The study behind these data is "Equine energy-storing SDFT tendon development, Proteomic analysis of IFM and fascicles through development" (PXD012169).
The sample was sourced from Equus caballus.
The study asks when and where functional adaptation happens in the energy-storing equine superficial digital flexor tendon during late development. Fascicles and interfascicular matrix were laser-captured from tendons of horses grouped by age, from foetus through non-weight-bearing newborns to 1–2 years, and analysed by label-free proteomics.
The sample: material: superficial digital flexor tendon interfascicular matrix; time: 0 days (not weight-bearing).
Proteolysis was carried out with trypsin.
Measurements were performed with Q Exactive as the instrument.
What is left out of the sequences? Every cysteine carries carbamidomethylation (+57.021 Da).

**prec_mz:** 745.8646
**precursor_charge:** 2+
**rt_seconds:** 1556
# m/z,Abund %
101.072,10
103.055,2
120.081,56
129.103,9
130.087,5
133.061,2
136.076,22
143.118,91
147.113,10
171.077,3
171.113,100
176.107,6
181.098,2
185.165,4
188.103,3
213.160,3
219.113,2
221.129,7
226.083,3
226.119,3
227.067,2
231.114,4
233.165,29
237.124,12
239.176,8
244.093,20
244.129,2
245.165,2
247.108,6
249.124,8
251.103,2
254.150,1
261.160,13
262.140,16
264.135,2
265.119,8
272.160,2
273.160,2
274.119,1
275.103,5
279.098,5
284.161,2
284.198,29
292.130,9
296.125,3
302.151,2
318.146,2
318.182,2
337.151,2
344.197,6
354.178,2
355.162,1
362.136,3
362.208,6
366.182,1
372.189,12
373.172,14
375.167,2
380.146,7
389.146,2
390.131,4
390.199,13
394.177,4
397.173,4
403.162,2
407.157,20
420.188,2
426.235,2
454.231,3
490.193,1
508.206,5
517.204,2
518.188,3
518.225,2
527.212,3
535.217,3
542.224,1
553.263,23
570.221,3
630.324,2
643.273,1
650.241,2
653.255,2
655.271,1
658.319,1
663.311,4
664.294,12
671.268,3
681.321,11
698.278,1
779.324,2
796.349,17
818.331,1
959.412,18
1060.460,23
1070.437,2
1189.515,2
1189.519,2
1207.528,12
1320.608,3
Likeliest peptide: AVLFTYDQYQDK
Probability correct: 0.99
Other candidates: -
Precursor mass error: +3.8 ppm
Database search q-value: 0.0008
Observed mass: 1489.715 Da
Marked peaks: 101.072 Imm-Q | 120.081 Imm-F | 129.103 y1-H2O | 130.087 y1-NH3 | 136.076 Imm-Y | 143.118 a2 | 147.113 y1 | 171.113 b2 | 185.165 internal VL-CO | 213.160 internal VL | 221.129 internal FT-CO | 231.114 internal FT-H2O | 233.165 internal LF-CO | 237.124 internal TY-CO | 244.093 internal DQ | 244.129 y2-H2O | 247.108 internal TY-H2O | 249.124 internal FT | 251.103 internal YD-CO | 261.160 internal LF | 262.140 y2 | 264.135 internal QY-CO | 265.119 internal TY | 279.098 internal YD | 284.198 b3 | 292.130 internal QY | 344.197 internal LFT-H2O | 362.136 internal TYD-H2O | 362.208 internal LFT | 372.189 y3-H2O | 373.172 y3-NH3 | 380.146 internal TYD | 390.199 y3 | 407.157 internal YDQ | 420.188 internal QYQ | 508.206 internal TYDQ | 527.212 internal FTYD | 535.217 internal DQYQ | 553.263 y4 | 570.221 internal YDQY | 663.311 y5-H2O | 664.294 y5-NH3 | 681.321 y5 | 779.324 y6-NH3 | 796.349 y6 | 959.412 y7 | 1060.460 y8 | 1189.515 y9-H2O | 1207.528 y9 | 1320.608 y10